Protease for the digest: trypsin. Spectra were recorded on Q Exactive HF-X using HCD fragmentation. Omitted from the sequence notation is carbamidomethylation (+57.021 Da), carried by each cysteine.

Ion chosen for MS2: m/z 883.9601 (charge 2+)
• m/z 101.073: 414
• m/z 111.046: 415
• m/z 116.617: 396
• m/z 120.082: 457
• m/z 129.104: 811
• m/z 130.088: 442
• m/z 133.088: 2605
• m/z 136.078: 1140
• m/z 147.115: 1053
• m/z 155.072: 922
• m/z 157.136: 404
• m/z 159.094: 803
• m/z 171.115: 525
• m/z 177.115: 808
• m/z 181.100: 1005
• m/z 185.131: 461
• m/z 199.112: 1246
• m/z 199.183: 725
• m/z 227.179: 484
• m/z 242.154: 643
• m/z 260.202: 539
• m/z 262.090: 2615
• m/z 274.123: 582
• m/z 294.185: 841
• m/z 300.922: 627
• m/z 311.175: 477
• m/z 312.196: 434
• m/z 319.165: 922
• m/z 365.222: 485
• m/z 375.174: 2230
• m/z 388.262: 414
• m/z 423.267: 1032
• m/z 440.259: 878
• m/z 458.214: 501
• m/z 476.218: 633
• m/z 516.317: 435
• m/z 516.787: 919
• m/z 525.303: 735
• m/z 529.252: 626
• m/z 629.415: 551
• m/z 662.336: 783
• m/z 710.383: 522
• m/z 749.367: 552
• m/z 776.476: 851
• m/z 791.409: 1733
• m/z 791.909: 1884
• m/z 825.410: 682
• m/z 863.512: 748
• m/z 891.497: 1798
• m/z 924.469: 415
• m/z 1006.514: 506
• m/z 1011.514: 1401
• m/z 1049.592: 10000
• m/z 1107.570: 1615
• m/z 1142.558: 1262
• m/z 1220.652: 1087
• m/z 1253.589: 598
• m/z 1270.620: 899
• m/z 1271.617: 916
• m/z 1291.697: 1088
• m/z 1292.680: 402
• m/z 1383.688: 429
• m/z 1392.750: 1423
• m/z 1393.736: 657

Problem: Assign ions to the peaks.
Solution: b2 262.090, b3 375.174, y7 891.497, y9 1107.570, y12 1392.750, imm(Y) 136.078, y11 1291.697, y10 1220.652, y1 147.115, y3 423.267, y1-18 129.104, b4 476.218, b5-18 529.252, y2 260.202, y8 1006.514, b4-18 458.214, b3-64 311.175, y1-17 130.088

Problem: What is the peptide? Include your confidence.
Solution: M[+15.9949]NLTAITDPEEIYLK (confident, 99%)
Probably mixed in: IAPTIQMSVDTADYLK (2+), giving b2 185.131, y6 710.383, y7 825.410, y9 1011.514, y10 1142.558, y11 1270.620